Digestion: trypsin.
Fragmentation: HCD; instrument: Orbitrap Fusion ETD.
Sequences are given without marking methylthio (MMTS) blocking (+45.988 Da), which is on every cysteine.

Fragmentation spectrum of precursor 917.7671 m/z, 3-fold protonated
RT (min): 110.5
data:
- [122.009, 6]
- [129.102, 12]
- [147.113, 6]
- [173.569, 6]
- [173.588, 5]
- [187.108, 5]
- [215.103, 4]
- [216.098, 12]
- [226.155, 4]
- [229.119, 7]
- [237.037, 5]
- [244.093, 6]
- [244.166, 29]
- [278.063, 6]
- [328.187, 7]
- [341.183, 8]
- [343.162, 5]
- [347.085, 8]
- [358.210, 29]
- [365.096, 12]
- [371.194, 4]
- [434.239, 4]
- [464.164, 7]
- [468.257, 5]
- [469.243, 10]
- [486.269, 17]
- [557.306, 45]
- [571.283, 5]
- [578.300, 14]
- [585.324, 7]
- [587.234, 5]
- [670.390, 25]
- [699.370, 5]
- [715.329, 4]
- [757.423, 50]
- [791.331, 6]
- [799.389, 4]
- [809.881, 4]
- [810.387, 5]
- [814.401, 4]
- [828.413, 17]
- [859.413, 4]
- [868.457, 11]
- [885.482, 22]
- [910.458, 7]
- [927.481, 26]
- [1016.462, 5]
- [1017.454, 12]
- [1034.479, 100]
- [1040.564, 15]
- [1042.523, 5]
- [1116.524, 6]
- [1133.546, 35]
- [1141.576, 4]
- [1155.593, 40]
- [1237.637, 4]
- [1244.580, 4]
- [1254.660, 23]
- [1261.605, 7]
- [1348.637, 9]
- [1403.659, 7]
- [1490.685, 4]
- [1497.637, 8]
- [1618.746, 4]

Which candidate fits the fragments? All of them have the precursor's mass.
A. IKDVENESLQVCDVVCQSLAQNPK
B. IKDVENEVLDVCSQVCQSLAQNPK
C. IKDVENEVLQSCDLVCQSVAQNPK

Select B (IKDVENEVLDVCSQVCQSLAQNPK).

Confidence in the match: 98%
Identified fragments: 129.10 y1-H2O, 147.11 y1, 187.11 internal DV-CO, 215.10 internal DV, 216.10 internal SQ, 226.16 y2-H2O, 229.12 internal VE, 237.04 internal CS, 244.09 internal EN, 244.17 y2, 278.06 internal CQ, 328.19 internal VLD, 341.18 y3-NH3, 343.16 internal VEN, 347.09 internal CSQ-H2O, 358.21 y3, 365.10 internal CSQ, 434.24 y8-H2O++, 464.16 internal VCSQ, 468.26 y4-H2O, 469.24 y4-NH3, 486.27 y4, 557.31 y5, 578.30 b10++, 585.32 b5, 670.39 y6, 699.37 b6, 757.42 y7, 809.88 b14++, 810.39 b14++ isotope, 828.41 b7, 859.41 b15++, 868.46 y8-NH3, 885.48 y8, 910.46 b8-NH3, 927.48 b8, 1016.46 y9-H2O, 1017.45 y9-NH3, 1034.48 y9, 1040.56 b9, 1116.52 y10-NH3, 1133.55 y10, 1155.59 b10, 1237.64 b11-NH3, 1244.58 y11-NH3, 1254.66 b11, 1261.61 y11, 1348.64 y12, 1403.66 b12, 1490.69 b13, 1497.64 y13, 1618.75 b14